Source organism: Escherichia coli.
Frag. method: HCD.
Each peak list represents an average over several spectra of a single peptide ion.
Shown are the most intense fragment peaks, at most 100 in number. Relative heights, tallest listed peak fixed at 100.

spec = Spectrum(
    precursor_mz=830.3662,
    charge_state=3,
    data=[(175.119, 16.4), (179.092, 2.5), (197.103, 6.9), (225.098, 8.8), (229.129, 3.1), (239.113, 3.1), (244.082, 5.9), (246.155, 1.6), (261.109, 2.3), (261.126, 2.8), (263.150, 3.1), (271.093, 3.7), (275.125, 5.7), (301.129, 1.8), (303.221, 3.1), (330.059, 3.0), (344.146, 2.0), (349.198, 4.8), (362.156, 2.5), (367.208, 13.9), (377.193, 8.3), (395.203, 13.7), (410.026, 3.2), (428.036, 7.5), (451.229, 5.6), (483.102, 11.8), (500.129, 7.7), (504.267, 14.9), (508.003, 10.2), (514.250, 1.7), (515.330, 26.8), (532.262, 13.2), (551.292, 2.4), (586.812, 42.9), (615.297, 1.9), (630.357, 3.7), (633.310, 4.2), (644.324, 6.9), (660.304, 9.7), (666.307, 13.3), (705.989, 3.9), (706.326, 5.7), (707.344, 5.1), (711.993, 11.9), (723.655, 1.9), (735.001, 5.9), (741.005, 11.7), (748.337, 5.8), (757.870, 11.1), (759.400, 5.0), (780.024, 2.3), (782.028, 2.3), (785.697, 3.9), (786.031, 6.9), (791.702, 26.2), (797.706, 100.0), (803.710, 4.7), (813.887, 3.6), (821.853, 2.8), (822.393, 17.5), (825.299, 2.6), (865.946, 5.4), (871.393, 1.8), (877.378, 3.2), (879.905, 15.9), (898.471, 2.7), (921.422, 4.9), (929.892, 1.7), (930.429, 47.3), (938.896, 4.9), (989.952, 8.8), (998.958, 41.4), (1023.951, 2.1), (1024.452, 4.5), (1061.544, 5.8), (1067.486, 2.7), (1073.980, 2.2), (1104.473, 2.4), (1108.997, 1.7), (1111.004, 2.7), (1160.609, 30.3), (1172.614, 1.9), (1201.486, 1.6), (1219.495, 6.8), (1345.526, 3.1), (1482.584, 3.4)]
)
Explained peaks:
| m/z | ion |
|---|---|
| 175.119 | y1 +R |
| 246.155 | y2 +A |
| 515.330 | y5 +GLV |
| 630.357 | y6 +D |
| 759.400 | y7 +E |
| 551.292 | y9^2+ +WR |
| 1172.614 | y10 +A |
| 586.812 | y10^2+ |
| 644.324 | y11^2+ +D |
| 395.203 | b4 |
| 532.262 | b5 +H |
| 633.310 | b6 +T |
| 748.337 | b7 +D |
| 877.378 | b8 +E |
| 229.129 | y2-NH3 |
| 898.471 | y8-NH3 |
| 707.344 | y13-H3PO4^2+ |
| 757.870 | y14-H3PO4^2+ |
| 822.393 | y15-H3PO4^2+ |
| 879.905 | y16-H3PO4^2+ |
| 930.429 | y17-H3PO4^2+ |
| 998.958 | y18-H3PO4^2+ |
| 1067.486 | y19-H3PO4^2+ |
| 1111.004 | y20-H3PO4^2+ |
| 377.193 | b4-H2O |
| 514.250 | b5-H2O |
| 615.297 | b6-H2O |
| 1104.473 | b11-H3PO4 |
| 1219.495 | b12-H3PO4 |
| 938.896 | b17-H3PO4^2+ |
| 1023.951 | b19-H3PO4^2+ |
| 1108.997 | b21-H3PO4^2+ |
| 367.208 | a4 |
| 504.267 | a5 |
| 797.706 | precursor-H3PO4^3+ |
| 197.103 | internal SH-CO |
| 225.098 | internal SH |
| 239.113 | internal HT |
| 275.125 | internal HH |
| 344.146 | internal SHH-H2O |
| 362.156 | internal SHH |
| 1024.452 | b19-H3PO4^2+ isotope |
Interpretation: GISHHTDETGS(ph)DAWREDGLVAR
Conf.: likely
Runners-up: GISHHTDET(ph)GSDAWREDGLVAR, long shot
The peaks do not settle the modification site.
Protein match: Delta-aminolevulinic acid dehydratase (hemB, P0ACB2)
Taxon: Escherichia coli